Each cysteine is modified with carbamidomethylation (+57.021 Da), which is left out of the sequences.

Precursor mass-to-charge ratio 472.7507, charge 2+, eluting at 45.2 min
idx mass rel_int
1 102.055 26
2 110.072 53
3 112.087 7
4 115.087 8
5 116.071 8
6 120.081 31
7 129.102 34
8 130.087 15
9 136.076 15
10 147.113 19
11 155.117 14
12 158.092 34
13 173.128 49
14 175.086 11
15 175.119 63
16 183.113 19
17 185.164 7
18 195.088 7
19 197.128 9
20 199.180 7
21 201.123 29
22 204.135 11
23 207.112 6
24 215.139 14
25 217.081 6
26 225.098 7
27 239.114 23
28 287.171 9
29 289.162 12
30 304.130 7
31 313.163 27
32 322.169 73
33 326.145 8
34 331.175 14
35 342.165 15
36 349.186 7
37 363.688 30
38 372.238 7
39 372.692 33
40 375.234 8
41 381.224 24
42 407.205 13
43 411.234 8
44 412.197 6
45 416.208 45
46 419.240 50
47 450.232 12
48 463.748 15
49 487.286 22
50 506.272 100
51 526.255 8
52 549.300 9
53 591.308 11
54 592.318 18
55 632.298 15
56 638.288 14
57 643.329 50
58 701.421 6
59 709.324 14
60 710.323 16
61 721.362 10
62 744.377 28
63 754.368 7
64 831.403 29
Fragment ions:
y1 +R	175.119
y3 +PF	419.240
y4 +S	506.272
y5 +H	643.329
y5++	322.169
y6 +T	744.377
y6++	372.692
y7 +S	831.403
y7++	416.208
b2 +LS	201.123
b5 +THS	526.255
y1-NH3	158.092
y5-H2O++	313.163
y6-H2O++	363.688
y7-H2O++	407.205
b2-H2O	183.113
a2	173.128
precursor-H2O++	463.748
int HS	225.098
int TH	239.114
int STH	326.145
immonium H	110.072
immonium R-NH3	112.087
immonium F	120.081
ID: LSTHSPFR
Confidence in the match: 99%
Elemental formula: C42H65N13O12; Error: -0.8 ppm; Intensity explained: 63%; Cleavages seen: 6 of 7; Protein: Protein 4.1 (Epb41, P48193); Protein positions: 702-709; Stretches of unproven order: P6-F7

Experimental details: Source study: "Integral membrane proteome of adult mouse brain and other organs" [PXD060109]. The sample derives from Mus musculus. Conditions of this sample: genotype: wild type; material: heart; extract: integral membrane fraction (carbonate-extracted); time: adult. Proteolytic enzyme: trypsin.